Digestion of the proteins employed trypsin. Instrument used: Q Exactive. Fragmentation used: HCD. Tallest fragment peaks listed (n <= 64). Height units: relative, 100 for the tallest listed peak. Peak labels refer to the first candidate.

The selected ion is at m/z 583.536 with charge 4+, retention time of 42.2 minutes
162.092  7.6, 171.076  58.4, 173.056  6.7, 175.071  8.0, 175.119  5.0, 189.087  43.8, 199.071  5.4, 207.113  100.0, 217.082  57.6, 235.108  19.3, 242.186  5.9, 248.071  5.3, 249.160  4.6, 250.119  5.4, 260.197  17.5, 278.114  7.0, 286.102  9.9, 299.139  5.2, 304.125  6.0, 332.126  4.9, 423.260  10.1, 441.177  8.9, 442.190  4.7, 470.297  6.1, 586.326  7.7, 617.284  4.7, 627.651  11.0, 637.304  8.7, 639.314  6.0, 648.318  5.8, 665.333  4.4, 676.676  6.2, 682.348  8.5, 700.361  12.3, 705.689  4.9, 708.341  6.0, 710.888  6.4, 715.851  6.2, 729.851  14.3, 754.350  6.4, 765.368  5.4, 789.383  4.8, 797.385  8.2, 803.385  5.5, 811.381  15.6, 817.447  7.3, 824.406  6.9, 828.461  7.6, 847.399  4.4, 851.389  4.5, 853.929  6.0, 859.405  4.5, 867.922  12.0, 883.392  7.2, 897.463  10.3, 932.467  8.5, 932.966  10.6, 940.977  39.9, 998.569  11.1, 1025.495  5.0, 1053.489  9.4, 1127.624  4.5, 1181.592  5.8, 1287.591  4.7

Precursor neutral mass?
The value is 2330.115 Da, the product of (m/z − 1.00728) and 4.

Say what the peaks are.
260.197 (y2+ +LK) | 423.260 (y3+ +Y) | 586.326 (y4+ +Y) | 700.361 (y5+ +N) | 828.461 (y6+ +K) | 998.569 (y8+ +GL) | 1127.624 (y9+ +E) | 710.888 (y11++ +RH) | 817.447 (y13++ +NV) | 897.463 (y14++ +C(+57.02)) | 940.977 (y15++ +S) | 627.651 (y15+++) | 676.676 (y16+++ +F) | 705.689 (y17+++ +S) | 217.082 (b2+ +TD) | 242.186 (y2-H2O+) | 932.467 (y15-NH3++) | 199.071 (b2-H2O+) | 286.102 (b3-H2O+) | 189.087 (a2+) | 441.177 (NYY internal) | 932.966 (y15-NH3++ isotope)

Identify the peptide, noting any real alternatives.
1. TDSFSC(+57.02)NVRHEGLKNYYLK, high

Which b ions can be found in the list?
b2.

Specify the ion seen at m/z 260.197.
Peak at m/z 260.197, assigned y2+: the last 2 residues (LK), charge 1+.

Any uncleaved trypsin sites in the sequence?
Cleavage was missed after R9 and K14, for a total of 2.